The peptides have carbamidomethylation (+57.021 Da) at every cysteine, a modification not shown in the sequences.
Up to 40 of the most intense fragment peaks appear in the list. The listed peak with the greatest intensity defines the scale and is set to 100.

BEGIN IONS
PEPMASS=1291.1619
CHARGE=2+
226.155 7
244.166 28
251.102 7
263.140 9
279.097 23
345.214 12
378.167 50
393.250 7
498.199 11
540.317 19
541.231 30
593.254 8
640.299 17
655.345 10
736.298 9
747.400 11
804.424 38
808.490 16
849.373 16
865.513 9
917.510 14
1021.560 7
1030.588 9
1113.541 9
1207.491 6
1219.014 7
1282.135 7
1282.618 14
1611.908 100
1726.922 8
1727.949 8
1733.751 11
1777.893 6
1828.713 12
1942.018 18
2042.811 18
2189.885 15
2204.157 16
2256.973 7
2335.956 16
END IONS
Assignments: 244.166 (y2 +PK) | 345.214 (y3 +T) | 747.400 (y7) | 804.424 (y8 +G) | 917.510 (y9 +L) | 1030.588 (y10 +L) | 1611.908 (y15) | 1726.922 (y16 +D) | 1942.018 (y18 +SQ) | 2204.157 (y20 +YV) | 279.097 (b2 +DY) | 378.167 (b3 +V) | 541.231 (b4 +Y) | 640.299 (b5 +V) | 1777.893 (b15) | 226.155 (y2-H2O) | 251.102 (a2) | 1282.135 (prec-H2O++) | 263.140 (internal YV)
Suggested sequence: DYVYVSQDPKDQLLLGPAYATPK - high
Mods: none
Chemical formula: C119H181N27O37
Calculated monoisotopic mass: 2580.3112 Da
Matched intensity: 64%
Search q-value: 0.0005
Source protein: Trifunctional enzyme subunit beta, mitochondrial (NEMVEDRAFT_v1g120584, A7SJI9)
Protein positions: 302-324
Organism: Nematostella vectensis

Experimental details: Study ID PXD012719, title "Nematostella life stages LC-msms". Organism: Nematostella vectensis. The digestion used trypsin. Measurements were performed with Q Exactive as the instrument. Peaks come from MaxQuant's processed lists, in which most multiply charged fragments are given as 1+.